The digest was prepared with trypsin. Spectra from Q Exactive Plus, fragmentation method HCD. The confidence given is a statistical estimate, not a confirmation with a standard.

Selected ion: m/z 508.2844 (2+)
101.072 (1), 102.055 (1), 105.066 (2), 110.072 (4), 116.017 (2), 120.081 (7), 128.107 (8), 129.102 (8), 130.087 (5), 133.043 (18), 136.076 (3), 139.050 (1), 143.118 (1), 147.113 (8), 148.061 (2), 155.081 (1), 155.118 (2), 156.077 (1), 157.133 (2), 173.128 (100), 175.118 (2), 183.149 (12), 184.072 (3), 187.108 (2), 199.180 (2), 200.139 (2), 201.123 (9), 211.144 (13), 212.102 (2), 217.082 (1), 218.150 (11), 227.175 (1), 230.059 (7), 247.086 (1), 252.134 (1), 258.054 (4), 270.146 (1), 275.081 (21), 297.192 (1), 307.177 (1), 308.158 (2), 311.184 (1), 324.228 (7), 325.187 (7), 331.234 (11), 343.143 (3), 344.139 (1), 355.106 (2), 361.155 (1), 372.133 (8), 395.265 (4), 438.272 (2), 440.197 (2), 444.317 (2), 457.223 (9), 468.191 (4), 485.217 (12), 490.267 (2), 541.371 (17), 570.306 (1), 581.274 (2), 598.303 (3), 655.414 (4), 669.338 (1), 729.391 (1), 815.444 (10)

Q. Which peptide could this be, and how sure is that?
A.
- SIC(+57.02)NPIIAK: almost certain

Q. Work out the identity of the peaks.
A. 147.113 (y1 +K); 218.150 (y2 +A); 331.234 (y3 +I); 444.317 (y4 +I); 541.371 (y5 +P); 655.414 (y6 +N); 815.444 (y7 +C(+57.02)); 201.123 (b2 +SI); 361.155 (b3 +C(+57.02)); 129.102 (y1-H2O); 130.087 (y1-NH3); 200.139 (y2-H2O); 343.143 (b3-H2O); 173.128 (a2); 183.149 (PI-CO internal); 199.180 (II-CO internal); 211.144 (PI internal); 212.102 (NP internal); 227.175 (II internal); 247.086 (C(+57.02)N-CO internal); 275.081 (C(+57.02)N internal); 324.228 (PII internal); 325.187 (NPI internal); 372.133 (C(+57.02)NP internal); 395.265 (PIIA internal); 438.272 (NPII internal); 485.217 (IC(+57.02)NP internal); 133.043 (immonium C(cam))

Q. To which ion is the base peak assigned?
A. m/z 173.128 represents a2, namely the first 2 residues (SI), charge 1+, minus CO.